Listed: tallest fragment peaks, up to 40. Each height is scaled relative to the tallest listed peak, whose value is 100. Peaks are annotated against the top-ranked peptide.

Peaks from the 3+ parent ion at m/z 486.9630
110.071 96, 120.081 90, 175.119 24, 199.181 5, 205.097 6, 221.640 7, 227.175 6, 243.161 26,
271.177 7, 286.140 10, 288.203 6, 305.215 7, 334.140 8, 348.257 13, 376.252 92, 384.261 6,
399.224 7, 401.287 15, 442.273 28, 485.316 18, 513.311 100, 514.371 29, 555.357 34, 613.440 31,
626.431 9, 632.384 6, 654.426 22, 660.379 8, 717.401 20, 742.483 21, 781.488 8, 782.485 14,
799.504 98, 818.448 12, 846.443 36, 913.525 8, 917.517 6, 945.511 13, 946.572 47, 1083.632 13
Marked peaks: 175.119 y1 +R, 288.203 y2 +I, 401.287 y3 +L, 514.371 y4 +I, 613.440 y5 +V, 742.483 y6 +E, 799.504 y7 +G, 946.572 y8 +F, 1083.632 y9 +H, 376.252 b1 +(tmtpro)-A, 513.311 b2 +H, 660.379 b3 +F, 717.401 b4 +G, 846.443 b5 +E, 945.511 b6 +V, 271.177 y2-NH3, 384.261 y3-NH3, 781.488 y7-H2O, 782.485 y7-NH3, 348.257 a1, 485.316 a2, 632.384 a3, 818.448 a5, 917.517 a6, 199.181 int IL-CO, 205.097 int FG, 227.175 int IL, 286.140 int GEV, 334.140 int FGE, 399.224 int GEVI, 110.071 imm. H, 120.081 imm. F, 305.215 tag ion
Peptide call: (tmtpro)-AHFGEVILIR
Certainty: 0.99
Monoisotopic mass: 1457.8679 Da
Precursor error: -0.5 ppm
Intensity explained: 87%
Bonds covered: 9 of 9
Protein: Synaptojanin-1 (Synj1, Q62910)
Position in protein: 923-932

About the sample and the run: Source organism: Rattus norvegicus. The sample: material: hippocampus; time: young adult (8 weeks old at start); tmt mix: ethanol gavage and water gavage rats; fraction: 10. The proteins were cleaved with trypsin. The data come from Q Exactive HF.